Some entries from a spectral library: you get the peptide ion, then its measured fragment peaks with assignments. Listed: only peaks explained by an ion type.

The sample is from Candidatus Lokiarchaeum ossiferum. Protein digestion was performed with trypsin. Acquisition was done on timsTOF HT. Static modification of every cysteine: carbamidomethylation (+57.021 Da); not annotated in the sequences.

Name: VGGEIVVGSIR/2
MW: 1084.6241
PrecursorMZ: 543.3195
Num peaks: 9
357.18 485 int GGEI
428.25 160 y(8)-NH3(2+)
432.26 619 y(4)
456.25 177 b(5)
531.33 999 y(5)
630.39 968 y(6)
743.48 789 y(7)
872.52 225 y(8)
986.57 209 y(10)
Confidence: 99%

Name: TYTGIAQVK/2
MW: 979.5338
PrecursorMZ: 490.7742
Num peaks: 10
237.13 187 a(2)
265.11 122 b(2)
374.24 155 y(3)
431.25 162 y(8)-H2O(2+)
445.28 194 y(4)
481.77 150 precursor-H2O(2+)
589.29 69 b(6)-H2O
615.38 616 y(6)
716.43 999 y(7)
879.48 60 y(8)
Confidence: 99%